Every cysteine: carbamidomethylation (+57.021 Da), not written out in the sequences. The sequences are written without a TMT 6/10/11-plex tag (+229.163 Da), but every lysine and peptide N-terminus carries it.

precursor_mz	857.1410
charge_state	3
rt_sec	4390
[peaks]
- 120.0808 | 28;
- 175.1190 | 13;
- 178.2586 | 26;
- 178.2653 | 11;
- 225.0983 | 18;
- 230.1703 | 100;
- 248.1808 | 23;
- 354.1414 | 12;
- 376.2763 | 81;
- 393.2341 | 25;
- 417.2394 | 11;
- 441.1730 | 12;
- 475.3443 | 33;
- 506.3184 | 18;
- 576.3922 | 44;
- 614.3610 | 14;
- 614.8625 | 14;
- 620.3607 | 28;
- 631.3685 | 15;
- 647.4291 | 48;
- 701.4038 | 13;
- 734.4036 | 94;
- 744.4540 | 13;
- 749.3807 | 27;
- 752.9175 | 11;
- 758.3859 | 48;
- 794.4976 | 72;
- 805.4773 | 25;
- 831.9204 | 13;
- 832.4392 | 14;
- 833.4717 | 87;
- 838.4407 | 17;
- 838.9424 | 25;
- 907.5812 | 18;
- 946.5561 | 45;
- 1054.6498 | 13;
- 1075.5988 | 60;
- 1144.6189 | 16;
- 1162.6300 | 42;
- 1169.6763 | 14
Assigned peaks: 376.2763 y1+ +K; 475.3443 y2+ +V; 576.3922 y3+ +T; 647.4291 y4+ +A; 794.4976 y5+ +F; 907.5812 y6+ +I; 1054.6498 y7+ +F; 1169.6763 y8+ +D; 393.2341 b1+ +Y; 506.3184 b2+ +L; 620.3607 b3+ +N; 734.4036 b4+ +N; 833.4717 b5+ +V; 946.5561 b6+ +I; 1075.5988 b7+ +E; 1162.6300 b8+ +S; 758.3859 b11++ +HTD; 831.9204 b12++ +F; 1144.6189 b8-H2O+; 749.3807 b11-H2O++; 805.4773 a5+; 225.0983 internal SH; 354.1414 internal ESH; 441.1730 internal SHTD; 120.0808 Imm-F; 230.1703 tag ion
Sequence: YLNNVIESHTDFIFATVK
Assignment confidence: near certain
Mods: only the fixed ones
Formula: C114[13C]8H187N25[15N]2O33
Monoisotopic mass: 2568.3994 Da
Explained intensity: 82%
Bond coverage: 16 of 17
Neutral mass: 2568.401 Da
Residues the ladder does not order: H9-T10

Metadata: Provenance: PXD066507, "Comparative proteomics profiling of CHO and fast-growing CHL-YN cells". organism=Cricetulus griseus. Sample details: tmt channels: CHO-K1-IgG cells, CHL-YN-IgG cells, lung tissue (triplicates); fraction: 12. Proteins were digested with trypsin. Acquired on Orbitrap Fusion Lumos with HCD.